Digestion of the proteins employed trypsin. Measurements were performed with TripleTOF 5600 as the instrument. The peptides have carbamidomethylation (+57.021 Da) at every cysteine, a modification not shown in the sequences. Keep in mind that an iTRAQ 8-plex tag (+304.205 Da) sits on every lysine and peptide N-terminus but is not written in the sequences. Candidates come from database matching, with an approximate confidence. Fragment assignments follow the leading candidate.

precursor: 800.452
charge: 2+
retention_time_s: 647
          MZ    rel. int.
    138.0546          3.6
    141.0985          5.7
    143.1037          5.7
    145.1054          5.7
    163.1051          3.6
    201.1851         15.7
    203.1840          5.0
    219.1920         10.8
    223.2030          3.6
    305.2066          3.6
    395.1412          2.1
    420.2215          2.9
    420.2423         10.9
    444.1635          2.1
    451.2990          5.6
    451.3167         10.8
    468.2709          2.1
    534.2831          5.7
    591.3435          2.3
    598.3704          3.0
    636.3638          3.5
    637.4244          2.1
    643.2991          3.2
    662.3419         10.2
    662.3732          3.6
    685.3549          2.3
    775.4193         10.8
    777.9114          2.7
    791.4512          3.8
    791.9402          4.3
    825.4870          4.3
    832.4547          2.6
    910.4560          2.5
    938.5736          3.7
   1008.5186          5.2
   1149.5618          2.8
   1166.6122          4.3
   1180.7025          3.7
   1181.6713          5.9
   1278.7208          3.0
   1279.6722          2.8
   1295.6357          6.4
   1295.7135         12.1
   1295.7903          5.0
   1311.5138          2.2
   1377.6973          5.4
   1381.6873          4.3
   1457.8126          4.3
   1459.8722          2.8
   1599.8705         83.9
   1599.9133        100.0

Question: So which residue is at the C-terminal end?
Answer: K, that is, lysine.

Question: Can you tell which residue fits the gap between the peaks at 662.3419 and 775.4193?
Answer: Delta = 113.0774; match: leucine or isoleucine (L/I) (residue mass 113.0841).

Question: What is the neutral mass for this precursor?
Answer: 1598.889 Da, the result of (m/z minus 1.00728) times 2.

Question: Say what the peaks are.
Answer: 420.24: b1; 451.32: y1; 534.28: b2; 662.34: b3; 775.42: b4; 791.45: precursor-18^2+; 791.94: precursor-17^2+; 825.49: y4; 938.57: y5

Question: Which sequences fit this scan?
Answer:
#1 DNQLTCIK [95%]